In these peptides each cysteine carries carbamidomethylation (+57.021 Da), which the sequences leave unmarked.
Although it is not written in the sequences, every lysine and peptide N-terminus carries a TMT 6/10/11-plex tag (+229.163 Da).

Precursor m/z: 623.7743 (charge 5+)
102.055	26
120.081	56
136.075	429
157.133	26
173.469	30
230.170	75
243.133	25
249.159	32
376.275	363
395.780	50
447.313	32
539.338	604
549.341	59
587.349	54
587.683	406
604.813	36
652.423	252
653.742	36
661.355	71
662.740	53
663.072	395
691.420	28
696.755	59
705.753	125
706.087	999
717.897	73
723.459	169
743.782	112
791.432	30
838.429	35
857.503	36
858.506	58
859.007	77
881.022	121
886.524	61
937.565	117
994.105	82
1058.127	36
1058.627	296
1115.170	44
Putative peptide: KLTSKPSTDDLLEIYALYK (confident, 99%)
Molecular formula: C133[13C]16H244N26[15N]4O40 | Theoretical neutral mass: 3113.8399 Da | Precursor mass error: -1.5 ppm | Matched intensity: 82% | Bond coverage: 10 of 18 | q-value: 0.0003 | Source protein: Putative fatty acid binding protein (CTHT_0038410, G0S8K5) | Residues: 17-35 | Species: Chaetomium thermophilum | Residues the ladder does not order: K1-D9
Explained peaks:
m/z 102.055: E immonium
m/z 136.075: Y immonium
m/z 230.170: tag ion
m/z 243.133: internal-LE
m/z 376.275: y_1
m/z 539.338: y_2
m/z 549.341: b_9 3+
m/z 587.683: b_10 3+
m/z 652.423: y_3
m/z 663.072: b_12 3+
m/z 706.087: b_13 3+
m/z 723.459: y_4
m/z 743.782: b_14 3+
m/z 881.022: b_10 2+
m/z 886.524: y_5
m/z 937.565: b_11 2+
m/z 994.105: b_12 2+
m/z 1058.627: b_13 2+
m/z 1115.170: b_14 2+

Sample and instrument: The sample analysed here came from Thermochaetoides thermophila. Experimental condition: strain: CGMCC 3.17990; material: mycelium; medium: CCM medium; time: 3 days growth; temperature: 30, 50 and 55 °C mixed in one TMT set; fraction: 1. The enzyme used for digestion was trypsin. Fragment spectra were generated by HCD and measured on Q Exactive Plus.